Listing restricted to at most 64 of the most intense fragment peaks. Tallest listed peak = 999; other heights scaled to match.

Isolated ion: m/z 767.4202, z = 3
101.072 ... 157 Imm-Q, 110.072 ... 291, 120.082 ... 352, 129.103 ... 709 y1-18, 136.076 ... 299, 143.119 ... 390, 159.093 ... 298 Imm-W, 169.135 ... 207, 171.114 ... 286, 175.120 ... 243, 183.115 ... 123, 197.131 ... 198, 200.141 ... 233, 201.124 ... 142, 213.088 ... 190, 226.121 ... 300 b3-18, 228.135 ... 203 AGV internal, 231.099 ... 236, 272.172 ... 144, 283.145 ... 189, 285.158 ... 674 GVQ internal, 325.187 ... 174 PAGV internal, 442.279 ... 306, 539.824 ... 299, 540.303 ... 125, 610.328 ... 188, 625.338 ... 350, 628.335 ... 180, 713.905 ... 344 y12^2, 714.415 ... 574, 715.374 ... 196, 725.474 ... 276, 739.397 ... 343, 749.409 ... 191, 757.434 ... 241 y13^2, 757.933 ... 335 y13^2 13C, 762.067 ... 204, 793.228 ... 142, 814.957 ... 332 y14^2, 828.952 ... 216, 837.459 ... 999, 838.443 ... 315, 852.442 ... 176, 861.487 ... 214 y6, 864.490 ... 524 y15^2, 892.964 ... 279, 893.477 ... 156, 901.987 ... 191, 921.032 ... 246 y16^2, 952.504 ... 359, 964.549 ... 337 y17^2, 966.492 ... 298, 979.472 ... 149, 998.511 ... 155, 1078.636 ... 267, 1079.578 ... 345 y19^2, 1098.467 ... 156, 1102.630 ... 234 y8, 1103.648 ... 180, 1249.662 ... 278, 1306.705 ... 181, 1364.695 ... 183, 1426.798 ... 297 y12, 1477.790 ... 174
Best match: AATESLVN(deam)SPAGVQILTWWKK (confidence 75%); alternatively AATESLVNSPAGVQ(deam)ILTWWKK (confidence 5%)
The doubt is over which residue is modified.

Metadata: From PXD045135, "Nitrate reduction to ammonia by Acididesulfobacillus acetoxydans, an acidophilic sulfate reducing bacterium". Taxonomy: Acididesulfobacillus acetoxydans. Conditions of this sample: strain: DSM 29876; material: cells; medium: anoxic basal medium with glycerol and yeast extract; time: mid-exponential phase; treatment: nitrate as electron acceptor (20 mM nitrate). The sample was digested using trypsin. Peptides were fragmented with HCD and the spectra were recorded on Orbitrap Exploris 480.